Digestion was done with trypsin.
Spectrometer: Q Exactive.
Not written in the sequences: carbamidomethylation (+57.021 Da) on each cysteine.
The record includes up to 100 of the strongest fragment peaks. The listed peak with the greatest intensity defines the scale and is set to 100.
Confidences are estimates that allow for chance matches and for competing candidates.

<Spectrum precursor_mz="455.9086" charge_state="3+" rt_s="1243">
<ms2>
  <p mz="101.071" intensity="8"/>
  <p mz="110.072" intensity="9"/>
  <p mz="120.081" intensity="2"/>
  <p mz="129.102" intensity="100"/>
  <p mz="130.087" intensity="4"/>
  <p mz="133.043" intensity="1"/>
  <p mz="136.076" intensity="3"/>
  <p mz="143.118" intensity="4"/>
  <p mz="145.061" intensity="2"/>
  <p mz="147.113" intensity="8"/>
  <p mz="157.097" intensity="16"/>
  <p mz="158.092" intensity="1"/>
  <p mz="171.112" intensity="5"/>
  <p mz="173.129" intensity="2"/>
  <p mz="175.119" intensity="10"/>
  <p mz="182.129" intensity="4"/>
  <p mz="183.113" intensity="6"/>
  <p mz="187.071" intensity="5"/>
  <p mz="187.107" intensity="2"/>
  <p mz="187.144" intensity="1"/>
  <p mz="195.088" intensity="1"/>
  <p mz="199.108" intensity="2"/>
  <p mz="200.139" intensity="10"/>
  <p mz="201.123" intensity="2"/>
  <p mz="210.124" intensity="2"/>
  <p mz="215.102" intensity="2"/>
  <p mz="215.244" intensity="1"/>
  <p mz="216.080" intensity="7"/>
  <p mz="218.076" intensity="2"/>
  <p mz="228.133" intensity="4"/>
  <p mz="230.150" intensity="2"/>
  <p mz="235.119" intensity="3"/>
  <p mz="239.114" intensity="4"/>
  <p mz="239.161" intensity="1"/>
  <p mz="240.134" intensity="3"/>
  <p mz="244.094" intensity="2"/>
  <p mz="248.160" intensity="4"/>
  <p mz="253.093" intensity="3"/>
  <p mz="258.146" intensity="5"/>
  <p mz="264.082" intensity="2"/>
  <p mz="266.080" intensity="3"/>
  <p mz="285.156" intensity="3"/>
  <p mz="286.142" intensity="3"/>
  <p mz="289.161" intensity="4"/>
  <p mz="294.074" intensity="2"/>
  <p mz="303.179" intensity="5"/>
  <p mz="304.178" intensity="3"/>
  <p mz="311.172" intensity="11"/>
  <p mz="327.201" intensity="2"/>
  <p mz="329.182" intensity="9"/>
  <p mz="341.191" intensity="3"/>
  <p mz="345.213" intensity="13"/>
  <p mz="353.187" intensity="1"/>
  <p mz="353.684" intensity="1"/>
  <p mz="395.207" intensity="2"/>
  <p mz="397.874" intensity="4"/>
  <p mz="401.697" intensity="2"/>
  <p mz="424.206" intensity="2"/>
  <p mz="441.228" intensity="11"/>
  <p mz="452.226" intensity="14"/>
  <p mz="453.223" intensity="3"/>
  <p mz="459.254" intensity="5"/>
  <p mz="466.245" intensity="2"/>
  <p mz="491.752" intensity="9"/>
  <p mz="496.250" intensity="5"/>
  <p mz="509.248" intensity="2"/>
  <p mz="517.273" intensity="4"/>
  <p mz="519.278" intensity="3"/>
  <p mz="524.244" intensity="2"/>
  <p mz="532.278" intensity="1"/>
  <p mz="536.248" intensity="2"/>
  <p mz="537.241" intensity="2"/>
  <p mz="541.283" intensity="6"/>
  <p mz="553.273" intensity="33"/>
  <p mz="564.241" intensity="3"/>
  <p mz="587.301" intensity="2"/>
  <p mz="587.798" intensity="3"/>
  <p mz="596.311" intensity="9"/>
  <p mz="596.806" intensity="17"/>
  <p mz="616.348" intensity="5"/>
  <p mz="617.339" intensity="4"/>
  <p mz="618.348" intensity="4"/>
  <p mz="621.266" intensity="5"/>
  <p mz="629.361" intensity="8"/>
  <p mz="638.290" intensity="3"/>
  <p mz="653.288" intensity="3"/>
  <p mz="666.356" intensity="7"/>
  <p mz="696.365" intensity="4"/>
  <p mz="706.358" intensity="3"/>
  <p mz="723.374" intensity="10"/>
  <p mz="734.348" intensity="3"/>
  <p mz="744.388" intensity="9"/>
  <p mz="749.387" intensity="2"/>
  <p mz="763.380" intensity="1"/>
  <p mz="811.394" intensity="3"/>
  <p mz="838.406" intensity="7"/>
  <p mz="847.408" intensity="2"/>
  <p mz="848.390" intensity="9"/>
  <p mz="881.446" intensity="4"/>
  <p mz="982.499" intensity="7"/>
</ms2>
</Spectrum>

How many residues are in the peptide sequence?
The peptide is 13 residues long.

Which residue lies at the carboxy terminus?
Lysine, i.e. K.

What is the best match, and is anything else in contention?
GVQVTHDGINPTK
Match probability: 0.99

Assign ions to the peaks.
147.11 is y1, 248.16 is y2, 345.21 is y3, 459.25 is y4, 629.36 is y6, 744.39 is y7, 881.45 is y8, 441.23 is y8²⁺, 982.50 is y9, 491.75 is y9²⁺, 541.28 is y10²⁺, 157.10 is b2, 285.16 is b3, 130.09 is y1-NH3, 230.15 is y2-H2O, 327.20 is y3-H2O, 532.28 is y10-H2O²⁺, 596.31 is y11-H2O²⁺, 596.81 is y11-NH3²⁺, 129.10 is a2, 143.12 is int(GI-CO), 171.11 is int(GI), 173.13 is int(VT-CO), 183.11 is int(VT-H2O), 199.11 is int(PT), 200.14 is int(VQ-CO), 201.12 is int(VT), 228.13 is int(VQ), 239.11 is int(TH), 253.09 is int(HD), 286.14 is int(DGI), 311.17 is int(QVT-H2O), 329.18 is int(QVT), 101.07 is Q immonium, 110.07 is H immonium

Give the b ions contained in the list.
b2 and b3.

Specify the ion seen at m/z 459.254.
The peak at m/z 459.254 comes from y4, that is, the last 4 residues (NPTK), charge 1+.

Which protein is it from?
Branched-chain amino acid ABC transporter (FRAAL0725, Q0RSR2), residues 185 to 197.